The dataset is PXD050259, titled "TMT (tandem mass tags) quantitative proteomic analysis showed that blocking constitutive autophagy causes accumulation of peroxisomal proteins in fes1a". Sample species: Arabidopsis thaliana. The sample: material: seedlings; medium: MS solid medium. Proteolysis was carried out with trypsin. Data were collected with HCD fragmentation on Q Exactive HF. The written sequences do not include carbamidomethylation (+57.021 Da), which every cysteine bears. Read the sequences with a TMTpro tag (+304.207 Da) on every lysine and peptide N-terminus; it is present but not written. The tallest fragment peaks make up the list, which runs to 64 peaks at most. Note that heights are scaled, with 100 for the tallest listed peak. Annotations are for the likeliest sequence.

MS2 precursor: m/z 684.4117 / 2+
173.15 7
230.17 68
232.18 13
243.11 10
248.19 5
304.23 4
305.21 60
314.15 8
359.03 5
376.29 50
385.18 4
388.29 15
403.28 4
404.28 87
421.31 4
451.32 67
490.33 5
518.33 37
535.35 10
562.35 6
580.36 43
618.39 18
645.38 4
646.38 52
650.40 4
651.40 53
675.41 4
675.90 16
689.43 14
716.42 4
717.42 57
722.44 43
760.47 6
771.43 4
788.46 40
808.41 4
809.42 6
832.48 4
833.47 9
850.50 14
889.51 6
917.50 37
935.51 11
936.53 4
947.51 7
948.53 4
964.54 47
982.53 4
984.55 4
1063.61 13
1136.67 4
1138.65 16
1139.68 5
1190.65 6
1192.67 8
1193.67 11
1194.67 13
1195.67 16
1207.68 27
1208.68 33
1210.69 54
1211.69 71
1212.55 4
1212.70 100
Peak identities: 451.32 y(1), 580.36 y(2), 651.40 y(3), 722.44 y(4), 850.50 y(5), 964.54 y(6), 404.28 b(1), 518.33 b(2), 646.38 b(3), 717.42 b(4), 788.46 b(5), 917.50 b(6), 562.35 y(2)-H2O, 832.48 y(5)-H2O, 833.47 y(5)-NH3, 947.51 y(6)-NH3, 771.43 b(5)-NH3, 376.29 a(1), 490.33 a(2), 618.39 a(3), 689.43 a(4), 760.47 a(5), 889.51 a(6), 675.41 p-H2O++, 675.90 p-NH3++, 243.11 int NQ, 314.15 int NQA, 385.18 int NQAA, 305.21 intact tag
Candidate sequences: {"VNQAAEK": "99%"}
Chemical formula: C47[13C]14H104N12[15N]4O18; Calculated monoisotopic mass: 1366.8066 Da; Bonds covered: 6 of 6; Precursor neutral mass: 1366.809 Da